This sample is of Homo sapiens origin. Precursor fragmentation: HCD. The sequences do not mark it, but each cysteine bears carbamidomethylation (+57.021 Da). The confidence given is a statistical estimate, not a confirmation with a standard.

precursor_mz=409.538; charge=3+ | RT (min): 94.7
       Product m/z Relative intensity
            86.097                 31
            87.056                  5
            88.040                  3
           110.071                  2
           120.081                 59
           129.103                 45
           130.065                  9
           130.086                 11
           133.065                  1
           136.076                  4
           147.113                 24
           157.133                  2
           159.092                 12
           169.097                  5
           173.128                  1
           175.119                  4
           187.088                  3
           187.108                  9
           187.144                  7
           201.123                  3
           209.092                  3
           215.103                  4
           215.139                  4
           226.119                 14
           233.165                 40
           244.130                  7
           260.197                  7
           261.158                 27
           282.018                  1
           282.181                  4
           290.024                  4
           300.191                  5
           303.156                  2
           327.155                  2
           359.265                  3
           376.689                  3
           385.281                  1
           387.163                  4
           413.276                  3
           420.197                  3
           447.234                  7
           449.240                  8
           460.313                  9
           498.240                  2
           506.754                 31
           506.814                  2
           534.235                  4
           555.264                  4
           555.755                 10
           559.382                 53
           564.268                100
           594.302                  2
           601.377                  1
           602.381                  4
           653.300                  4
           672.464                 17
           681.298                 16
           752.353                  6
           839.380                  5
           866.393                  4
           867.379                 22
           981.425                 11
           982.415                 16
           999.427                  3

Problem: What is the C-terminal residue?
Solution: Lysine (K).

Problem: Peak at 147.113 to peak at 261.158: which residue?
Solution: The spacing comes out at 114.045. That corresponds to asparagine (N), residue mass 114.043.

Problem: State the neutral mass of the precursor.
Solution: The expression (m/z − 1.00728) × 3 evaluates to 1225.592 Da.

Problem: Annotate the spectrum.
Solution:
mz,ion
147.11,y1
261.16,y2
447.23,y3
594.30,y4
449.24,y6++
506.75,y7++
564.27,y8++
215.10,b2
129.10,y1-H2O
130.09,y1-NH3
244.13,y2-NH3
498.24,y7-NH3++
555.26,y8-H2O++
555.76,y8-NH3++
187.11,a2
387.16,DDR internal
534.24,DDRF internal
87.06,immonium N
88.04,immonium D
120.08,immonium F
159.09,immonium W

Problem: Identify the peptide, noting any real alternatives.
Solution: VDDRFFWNK (confidence 99%)

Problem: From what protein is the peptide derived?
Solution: Phosphatidylinositide phosphatase SAC2 (INPP5F, Q9Y2H2), residues 205 to 213.

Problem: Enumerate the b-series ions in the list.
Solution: b2.

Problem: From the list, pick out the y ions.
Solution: y1, y2, y3, y4, y6, y7 and y8.